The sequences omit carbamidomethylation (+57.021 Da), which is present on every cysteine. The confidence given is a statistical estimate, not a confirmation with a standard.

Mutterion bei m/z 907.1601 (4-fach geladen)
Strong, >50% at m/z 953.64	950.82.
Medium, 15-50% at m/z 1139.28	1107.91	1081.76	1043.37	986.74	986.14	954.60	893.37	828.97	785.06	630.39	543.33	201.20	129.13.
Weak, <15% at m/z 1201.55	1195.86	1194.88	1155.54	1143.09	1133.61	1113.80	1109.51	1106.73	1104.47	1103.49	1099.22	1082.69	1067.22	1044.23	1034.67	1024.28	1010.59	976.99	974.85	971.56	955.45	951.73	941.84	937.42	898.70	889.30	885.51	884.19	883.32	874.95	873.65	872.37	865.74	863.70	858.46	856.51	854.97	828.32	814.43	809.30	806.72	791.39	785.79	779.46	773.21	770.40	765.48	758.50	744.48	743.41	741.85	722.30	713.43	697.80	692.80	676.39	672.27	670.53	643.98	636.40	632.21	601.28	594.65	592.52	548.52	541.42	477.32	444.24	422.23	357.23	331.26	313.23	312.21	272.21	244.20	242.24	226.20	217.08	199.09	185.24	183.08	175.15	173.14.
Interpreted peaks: y1+ +R 175.15, y5+ 543.33, y5++ 272.21, y6+ +S 630.39, y7+ +I 743.41, y8+ +L 856.51, y9+ +P 953.64, y9++ 477.32, y10+ +K 1081.76, y10++ 541.42, y11+ +L 1194.88, y15++ 785.06, y17++ +ES 893.37, y18++ +D 950.82, y20++ +NA 1043.37, b2+ +IS 201.20, b4+ +EN 444.24, b7+ +YS[Phospho]D 889.30, y3-H2O+ 357.23, y17-H2O++ 884.19, b2-H2O+ 183.08, b3-H2O+ 312.21, b6-H3PO4+ 676.39, b7-H3PO4+ 791.39, b10-H3PO4+ 1201.55, b10-H3PO4++ 601.28, b12-H3PO4++ 722.30, b13-H3PO4++ 779.46, a2+ 173.14, b13++ or y16++ 828.32, y19++ or b16++ 986.14, y7+ 13C 744.48, y9+ 13C 954.60, y10+ 13C 1082.69
Putative peptide: ISENYS[Phospho]DKS[Phospho]DIENADESSSSILKPLISPAAER
Est. probability: 95%
Modifications: phosphorylation on S6 and phosphorylation on S9
Elemental formula: C146H239N39O64P2
Monoisotopic mass: 3624.6121 Da
Mass error: -0.2 ppm
Intensity explained: 53%
Protein: Electrogenic sodium bicarbonate cotransporter 1 (SLC4A4, Q9Y6R1)
Location: 60-91
Taxon: Homo sapiens
Measured neutral mass: 3624.611 Da

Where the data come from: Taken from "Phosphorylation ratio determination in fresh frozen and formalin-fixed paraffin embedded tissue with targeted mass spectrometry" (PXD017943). Source species: Homo sapiens. The sample: material: formalin-fixed paraffin-embedded brain tissue; clinical group: glioblastoma multiforme. For these measurements the instrument was Orbitrap Fusion Lumos. Low-resolution MS/MS; allow 0.5 m/z on fragment masses.